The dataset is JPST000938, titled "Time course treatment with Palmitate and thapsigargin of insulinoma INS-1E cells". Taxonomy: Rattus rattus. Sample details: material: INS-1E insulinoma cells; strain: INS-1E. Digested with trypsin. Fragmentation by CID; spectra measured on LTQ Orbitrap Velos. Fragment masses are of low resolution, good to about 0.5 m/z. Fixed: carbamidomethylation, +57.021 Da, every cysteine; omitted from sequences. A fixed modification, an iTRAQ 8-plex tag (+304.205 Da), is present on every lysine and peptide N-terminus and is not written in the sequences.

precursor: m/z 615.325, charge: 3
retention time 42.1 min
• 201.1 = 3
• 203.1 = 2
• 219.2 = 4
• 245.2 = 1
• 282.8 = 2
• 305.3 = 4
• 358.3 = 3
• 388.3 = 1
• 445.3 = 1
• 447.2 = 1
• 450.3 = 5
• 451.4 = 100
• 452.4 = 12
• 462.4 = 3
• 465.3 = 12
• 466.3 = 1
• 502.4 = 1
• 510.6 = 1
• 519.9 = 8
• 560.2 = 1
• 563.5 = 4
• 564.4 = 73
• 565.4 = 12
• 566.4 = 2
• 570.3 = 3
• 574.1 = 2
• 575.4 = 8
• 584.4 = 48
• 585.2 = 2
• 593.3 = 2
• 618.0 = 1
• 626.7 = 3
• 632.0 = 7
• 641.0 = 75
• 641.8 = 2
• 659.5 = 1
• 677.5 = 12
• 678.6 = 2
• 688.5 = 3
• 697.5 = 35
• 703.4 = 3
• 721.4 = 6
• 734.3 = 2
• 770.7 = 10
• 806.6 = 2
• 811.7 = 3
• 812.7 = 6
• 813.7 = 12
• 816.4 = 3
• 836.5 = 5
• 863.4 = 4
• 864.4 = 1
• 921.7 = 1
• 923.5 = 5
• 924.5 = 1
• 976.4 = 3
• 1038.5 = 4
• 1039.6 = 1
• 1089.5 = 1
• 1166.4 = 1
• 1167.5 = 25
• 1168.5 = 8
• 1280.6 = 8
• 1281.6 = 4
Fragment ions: y1 (451.4), b8²⁺ (641.0), y2 (564.4), b7²⁺ (584.4), b9²⁺ (697.5), b7 (1167.5), y1 13C (452.4), b1 (465.3), y3 (677.5), b6²⁺ (519.9), b7 13C (1168.5), b8 (1280.6), b8-H2O²⁺ (632.0), b3 (721.4), b4 (836.5), b5 (923.5), b8 13C (1281.6), b6 (1038.5), b9-H2O²⁺ (688.5), b3-H2O (703.4), b5²⁺ (462.4), y3 13C (678.6), y4 (806.6), y2²⁺ (282.8), b2 (593.3), b1 13C (466.3), b5 13C (924.5), b6 13C (1039.6)
Peptide matches:
- CQQDSDELLK (firm, 99%)
Chemical formula: C63[13C]14H130N20[15N]2O27S
Calculated monoisotopic mass: 1842.9607 Da
Cleavages seen: 9 of 9
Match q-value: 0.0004
Source protein: Ubiquitin-like modifier activating enzyme 6 (Uba6, A0ABK0LTY5)
Position in protein: 611-620
Precursor neutral mass: 1842.953 Da
Stretches of unproven order: none